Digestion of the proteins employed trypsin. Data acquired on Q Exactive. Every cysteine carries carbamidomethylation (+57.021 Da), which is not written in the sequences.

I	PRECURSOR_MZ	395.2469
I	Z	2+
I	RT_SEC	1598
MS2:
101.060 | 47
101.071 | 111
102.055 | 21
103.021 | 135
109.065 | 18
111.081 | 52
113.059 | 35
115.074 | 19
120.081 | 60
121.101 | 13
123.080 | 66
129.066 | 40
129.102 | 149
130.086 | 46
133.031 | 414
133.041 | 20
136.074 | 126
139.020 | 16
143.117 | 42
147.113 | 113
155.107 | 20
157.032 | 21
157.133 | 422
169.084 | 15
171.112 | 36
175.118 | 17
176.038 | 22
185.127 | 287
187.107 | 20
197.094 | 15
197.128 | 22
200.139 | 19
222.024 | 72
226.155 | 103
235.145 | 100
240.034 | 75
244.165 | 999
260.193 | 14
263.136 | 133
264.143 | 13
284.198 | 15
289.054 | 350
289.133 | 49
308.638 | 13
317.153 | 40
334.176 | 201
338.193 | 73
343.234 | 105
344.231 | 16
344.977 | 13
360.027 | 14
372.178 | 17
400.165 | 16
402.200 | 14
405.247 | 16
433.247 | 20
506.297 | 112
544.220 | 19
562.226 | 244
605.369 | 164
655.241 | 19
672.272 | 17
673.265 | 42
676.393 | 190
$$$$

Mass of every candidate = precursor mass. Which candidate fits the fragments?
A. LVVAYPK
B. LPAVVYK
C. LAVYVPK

C, peptide LAVYVPK.

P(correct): 99%
Fragment assignments:
mz,ion
129.102,y_1-18
130.086,y_1-17
136.074,Y immonium
143.117,AV-28 internal
147.113,y_1
157.133,a_2
171.112,AV internal
185.127,b_2
197.128,VP internal
226.155,y_2-18
244.165,y_2
284.198,b_3
334.176,AVY internal
343.234,y_3
433.247,AVYV internal
506.297,y_4
605.369,y_5
676.393,y_6